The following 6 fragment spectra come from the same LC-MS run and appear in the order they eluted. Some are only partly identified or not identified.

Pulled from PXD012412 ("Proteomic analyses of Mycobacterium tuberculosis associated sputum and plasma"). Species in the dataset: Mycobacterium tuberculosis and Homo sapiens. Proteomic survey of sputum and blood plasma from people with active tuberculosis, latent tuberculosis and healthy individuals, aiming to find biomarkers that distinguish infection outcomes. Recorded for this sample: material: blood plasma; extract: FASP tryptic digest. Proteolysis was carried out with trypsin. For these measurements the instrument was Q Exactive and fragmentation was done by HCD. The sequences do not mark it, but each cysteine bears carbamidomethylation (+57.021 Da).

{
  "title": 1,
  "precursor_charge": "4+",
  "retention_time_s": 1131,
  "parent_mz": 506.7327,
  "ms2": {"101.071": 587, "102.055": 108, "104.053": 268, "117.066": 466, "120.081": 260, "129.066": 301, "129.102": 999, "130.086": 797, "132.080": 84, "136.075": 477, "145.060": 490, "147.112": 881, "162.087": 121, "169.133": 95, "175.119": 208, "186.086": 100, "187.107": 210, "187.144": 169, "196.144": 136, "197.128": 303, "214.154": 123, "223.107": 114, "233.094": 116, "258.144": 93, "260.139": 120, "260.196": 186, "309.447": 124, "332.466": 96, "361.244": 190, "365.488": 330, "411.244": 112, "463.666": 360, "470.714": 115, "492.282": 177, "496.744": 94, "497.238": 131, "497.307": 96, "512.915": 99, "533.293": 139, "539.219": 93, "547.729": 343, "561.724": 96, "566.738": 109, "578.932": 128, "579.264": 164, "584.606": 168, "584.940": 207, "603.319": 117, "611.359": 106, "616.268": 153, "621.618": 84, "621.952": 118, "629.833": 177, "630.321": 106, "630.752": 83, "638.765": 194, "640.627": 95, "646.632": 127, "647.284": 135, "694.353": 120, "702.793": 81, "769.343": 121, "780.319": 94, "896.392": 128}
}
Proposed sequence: SGQSEDRQPVPGQQMTLK + a calcium ion in place of two protons (+37.947 Da) (site open)
P(correct): 0.90
Annotation:
129.10 y1-H2O
147.11 y1
130.09 y1-NH3
101.07 Imm-Q
145.06 b2
117.07 a2
463.67 b8^2+
104.05 Imm-M
584.94 y15^3+ isotope
638.77 b12^2+
361.24 y3
260.20 y2
492.28 y4
584.61 y15^3+
603.32 y5-NH3
561.72 b10^2+
702.79 b13^2+

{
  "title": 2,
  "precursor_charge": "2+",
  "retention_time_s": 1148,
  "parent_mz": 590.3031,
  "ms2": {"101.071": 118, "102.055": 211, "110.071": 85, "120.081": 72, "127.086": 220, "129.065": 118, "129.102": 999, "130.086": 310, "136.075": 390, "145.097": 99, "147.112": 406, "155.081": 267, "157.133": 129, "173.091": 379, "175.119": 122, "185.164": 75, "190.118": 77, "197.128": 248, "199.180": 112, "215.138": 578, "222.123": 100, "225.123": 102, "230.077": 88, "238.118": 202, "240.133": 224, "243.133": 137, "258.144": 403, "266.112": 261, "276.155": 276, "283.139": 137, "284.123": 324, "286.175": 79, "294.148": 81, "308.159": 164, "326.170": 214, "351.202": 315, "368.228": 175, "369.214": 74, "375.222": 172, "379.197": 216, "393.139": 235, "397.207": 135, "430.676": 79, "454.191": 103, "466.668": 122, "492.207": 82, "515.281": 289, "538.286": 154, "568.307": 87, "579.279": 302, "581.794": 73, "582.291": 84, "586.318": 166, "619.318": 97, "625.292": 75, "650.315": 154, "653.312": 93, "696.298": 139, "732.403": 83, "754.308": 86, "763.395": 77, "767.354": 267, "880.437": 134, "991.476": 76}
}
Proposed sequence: [+43.0058]-KQINDYVEK
P(correct): 0.90
Annotation:
129.10 y1-H2O
147.11 y1
258.14 y2-H2O
136.08 Imm-Y
130.09 y1-NH3
276.16 y2
767.35 y6
393.14 internal NDY
102.06 Imm-E
375.22 y3
538.29 y4
283.14 b2-NH3
880.44 y7
101.07 Imm-Q
653.31 y5
582.29 precursor-NH3^2+ isotope
492.21 internal NDYV
991.48 y8-NH3
625.29 b5-NH3
581.79 precursor-NH3^2+

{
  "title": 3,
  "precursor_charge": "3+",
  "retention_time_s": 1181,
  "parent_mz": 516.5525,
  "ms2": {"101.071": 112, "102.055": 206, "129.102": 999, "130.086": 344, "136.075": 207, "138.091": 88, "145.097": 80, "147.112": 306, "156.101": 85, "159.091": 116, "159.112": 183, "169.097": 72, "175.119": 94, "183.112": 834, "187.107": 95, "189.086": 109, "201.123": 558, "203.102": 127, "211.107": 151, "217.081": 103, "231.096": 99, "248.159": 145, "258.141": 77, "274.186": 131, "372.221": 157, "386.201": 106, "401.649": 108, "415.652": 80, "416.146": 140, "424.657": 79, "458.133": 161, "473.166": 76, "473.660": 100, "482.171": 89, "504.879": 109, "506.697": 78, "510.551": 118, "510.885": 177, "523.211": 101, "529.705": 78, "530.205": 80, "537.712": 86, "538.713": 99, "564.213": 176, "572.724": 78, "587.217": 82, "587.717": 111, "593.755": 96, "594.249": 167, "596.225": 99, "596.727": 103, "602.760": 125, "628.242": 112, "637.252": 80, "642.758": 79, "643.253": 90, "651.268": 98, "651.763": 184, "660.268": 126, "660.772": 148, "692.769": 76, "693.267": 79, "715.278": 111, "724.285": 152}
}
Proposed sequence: EVDLKDYEDQQK with a calcium ion in place of two protons (+37.947 Da) (unlocalised)
P(correct): 0.90
Annotation:
129.10 y1-H2O
201.12 a2
130.09 y1-NH3
147.11 y1
136.08 Imm-Y
102.06 a1
651.76 y10-NH3^2+
510.89 precursor-NH3^3+
564.21 b9-H2O^2+
594.25 y9-NH3^2+
211.11 b2-H2O
660.77 y10^2+ isotope
416.15 y6-NH3^2+
660.27 y10^2+
602.76 y9^2+
510.55 precursor-H2O^3+
628.24 b10-H2O^2+
101.07 Imm-Q
386.20 y3-NH3
473.66 y7-NH3^2+
651.27 y10-H2O^2+
593.76 y9-H2O^2+
482.17 y7^2+
138.09 y2^2+
537.71 y8-NH3^2+
415.65 y6-H2O^2+
637.25 b10^2+
693.27 b11-NH3^2+ isotope
424.66 y6^2+
506.70 b8-H2O^2+
258.14 y2-NH3
473.17 y7-H2O^2+
692.77 b11-NH3^2+

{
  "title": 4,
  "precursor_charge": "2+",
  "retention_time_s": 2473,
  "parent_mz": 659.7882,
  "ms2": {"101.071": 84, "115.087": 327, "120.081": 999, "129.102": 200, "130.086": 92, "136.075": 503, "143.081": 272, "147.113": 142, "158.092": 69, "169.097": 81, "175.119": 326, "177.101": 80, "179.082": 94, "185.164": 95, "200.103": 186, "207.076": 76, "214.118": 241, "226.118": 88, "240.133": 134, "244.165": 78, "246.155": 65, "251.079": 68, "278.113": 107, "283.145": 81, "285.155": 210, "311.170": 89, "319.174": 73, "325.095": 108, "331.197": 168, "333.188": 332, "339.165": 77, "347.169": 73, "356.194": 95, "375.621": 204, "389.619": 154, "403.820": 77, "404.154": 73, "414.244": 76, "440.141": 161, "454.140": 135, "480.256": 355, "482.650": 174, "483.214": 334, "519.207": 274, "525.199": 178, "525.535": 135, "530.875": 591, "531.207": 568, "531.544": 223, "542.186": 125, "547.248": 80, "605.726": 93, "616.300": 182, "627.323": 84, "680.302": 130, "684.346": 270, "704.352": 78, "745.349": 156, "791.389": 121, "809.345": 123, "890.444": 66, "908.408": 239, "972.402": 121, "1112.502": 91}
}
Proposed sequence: [+43.0058]-VGFYESDVM[+15.9949]GR
P(correct): 0.70
Annotation:
120.08 Imm-F
136.08 Imm-Y
115.09 a1
175.12 y1
143.08 b1
908.41 y8-CH4SO
200.10 b2
616.30 y6-CH4SO
745.35 y7-CH4SO
680.30 y6
809.35 y7
972.40 y8
1112.50 y10-CH4SO
414.24 y4-CH4SO
319.17 a3
347.17 b3
158.09 y1-NH3

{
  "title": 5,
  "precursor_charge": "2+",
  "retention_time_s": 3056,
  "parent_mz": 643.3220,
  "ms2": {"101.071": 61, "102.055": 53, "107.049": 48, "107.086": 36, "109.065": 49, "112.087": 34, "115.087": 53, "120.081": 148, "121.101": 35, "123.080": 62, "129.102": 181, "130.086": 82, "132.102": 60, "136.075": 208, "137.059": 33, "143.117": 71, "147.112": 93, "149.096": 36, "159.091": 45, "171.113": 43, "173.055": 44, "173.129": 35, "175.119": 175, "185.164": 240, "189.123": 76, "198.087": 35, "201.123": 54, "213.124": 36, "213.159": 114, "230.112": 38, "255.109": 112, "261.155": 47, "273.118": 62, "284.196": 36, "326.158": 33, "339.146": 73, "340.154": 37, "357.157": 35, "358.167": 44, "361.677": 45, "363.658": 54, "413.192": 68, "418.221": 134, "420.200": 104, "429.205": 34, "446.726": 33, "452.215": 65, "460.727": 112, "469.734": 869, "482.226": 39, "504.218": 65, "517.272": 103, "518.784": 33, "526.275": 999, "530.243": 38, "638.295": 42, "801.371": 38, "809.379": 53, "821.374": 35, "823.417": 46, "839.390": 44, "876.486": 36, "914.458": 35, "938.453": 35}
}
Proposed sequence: [+43.0058]-ATGVLYDYVNK
P(correct): 0.40
Annotation:
136.08 Imm-Y
129.10 y1-H2O
255.11 b3-H2O
147.11 y1
130.09 y1-NH3
273.12 b3
261.16 y2
801.37 y6
914.46 y7
198.09 b2-H2O

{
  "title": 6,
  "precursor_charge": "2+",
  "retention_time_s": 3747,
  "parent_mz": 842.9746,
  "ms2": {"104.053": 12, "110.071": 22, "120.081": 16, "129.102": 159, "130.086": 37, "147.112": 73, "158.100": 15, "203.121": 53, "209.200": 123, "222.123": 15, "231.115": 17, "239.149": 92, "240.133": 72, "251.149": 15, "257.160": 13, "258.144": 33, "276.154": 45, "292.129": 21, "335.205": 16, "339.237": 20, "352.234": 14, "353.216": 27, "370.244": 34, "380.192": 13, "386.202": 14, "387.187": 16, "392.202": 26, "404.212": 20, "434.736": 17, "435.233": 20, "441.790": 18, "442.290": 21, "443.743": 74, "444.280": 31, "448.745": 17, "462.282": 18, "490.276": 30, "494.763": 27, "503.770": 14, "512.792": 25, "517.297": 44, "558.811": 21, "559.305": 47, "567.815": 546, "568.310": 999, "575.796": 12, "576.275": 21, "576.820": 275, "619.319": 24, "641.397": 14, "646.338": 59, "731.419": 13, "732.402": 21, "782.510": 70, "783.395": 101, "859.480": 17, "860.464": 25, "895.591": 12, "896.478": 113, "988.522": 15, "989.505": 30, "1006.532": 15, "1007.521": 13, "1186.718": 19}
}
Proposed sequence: unknown